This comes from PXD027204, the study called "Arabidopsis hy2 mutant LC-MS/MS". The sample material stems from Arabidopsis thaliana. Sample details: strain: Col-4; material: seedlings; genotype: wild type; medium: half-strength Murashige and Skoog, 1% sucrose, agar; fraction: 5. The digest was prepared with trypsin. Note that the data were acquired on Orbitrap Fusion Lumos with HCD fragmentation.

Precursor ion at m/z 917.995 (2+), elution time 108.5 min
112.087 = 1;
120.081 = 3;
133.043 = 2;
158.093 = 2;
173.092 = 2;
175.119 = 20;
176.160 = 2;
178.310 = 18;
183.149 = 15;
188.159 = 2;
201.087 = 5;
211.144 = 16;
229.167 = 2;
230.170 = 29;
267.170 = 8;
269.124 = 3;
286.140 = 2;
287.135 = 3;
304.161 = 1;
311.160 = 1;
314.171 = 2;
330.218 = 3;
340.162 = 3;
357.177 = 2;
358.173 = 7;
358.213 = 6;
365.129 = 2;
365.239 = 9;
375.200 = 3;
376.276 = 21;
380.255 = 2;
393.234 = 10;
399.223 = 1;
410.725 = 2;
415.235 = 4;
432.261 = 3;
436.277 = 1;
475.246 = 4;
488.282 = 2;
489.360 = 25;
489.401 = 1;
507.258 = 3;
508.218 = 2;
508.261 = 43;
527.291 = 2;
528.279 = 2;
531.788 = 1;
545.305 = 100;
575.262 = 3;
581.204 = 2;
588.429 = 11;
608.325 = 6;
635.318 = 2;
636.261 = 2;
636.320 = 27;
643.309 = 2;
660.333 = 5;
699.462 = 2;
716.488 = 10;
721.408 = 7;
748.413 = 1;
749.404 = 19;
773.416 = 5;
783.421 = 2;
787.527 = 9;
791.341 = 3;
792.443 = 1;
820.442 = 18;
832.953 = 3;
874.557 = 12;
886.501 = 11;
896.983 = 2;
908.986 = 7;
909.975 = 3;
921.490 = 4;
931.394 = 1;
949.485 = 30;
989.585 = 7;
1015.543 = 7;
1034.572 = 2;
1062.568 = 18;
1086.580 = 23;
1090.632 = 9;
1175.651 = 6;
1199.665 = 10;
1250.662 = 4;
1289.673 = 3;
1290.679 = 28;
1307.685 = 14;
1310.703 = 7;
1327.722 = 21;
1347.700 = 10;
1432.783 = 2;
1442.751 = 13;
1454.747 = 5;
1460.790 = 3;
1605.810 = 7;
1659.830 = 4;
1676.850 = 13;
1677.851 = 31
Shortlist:
#1 [TMT6plex]-YDQIAELLN[Deamidated]GIAER	0.99
Calculated mass: 1833.9675 Da; Explained intensity: 63%; Bond coverage: 13 of 13; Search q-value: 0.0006; Measured neutral mass: 1833.975 Da; Residues the ladder does not order: none
Marked peaks:
112.087 → Imm-R-NH3
158.093 → y1-NH3
173.092 → internal AE-CO
175.119 → y1
201.087 → internal AE
230.170 → intact tag
286.140 → internal LN[Deamidated]G
287.135 → y2-NH3
304.161 → y2
314.171 → internal IAE
357.177 → internal DQI
358.173 → y3-NH3
365.239 → a1
375.200 → y3
393.234 → b1
399.223 → internal LLN[Deamidated]G
488.282 → y4
508.261 → b2
527.291 → y5-H2O
528.279 → y5-NH3
545.305 → y5
608.325 → a3
636.320 → b3
643.309 → y6-NH3
660.333 → y6
721.408 → a4
749.404 → b4
773.416 → y7
792.443 → a5
820.442 → b5
886.501 → y8
908.986 → precursor-H2O 2+
921.490 → a6
949.485 → b6
1015.543 → y9
1034.572 → a7
1062.568 → b7
1086.580 → y10
1175.651 → b8
1199.665 → y11
1290.679 → b9
1310.703 → y12-NH3
1327.722 → y12
1347.700 → b10
1432.783 → a11
1442.751 → y13
1460.790 → b11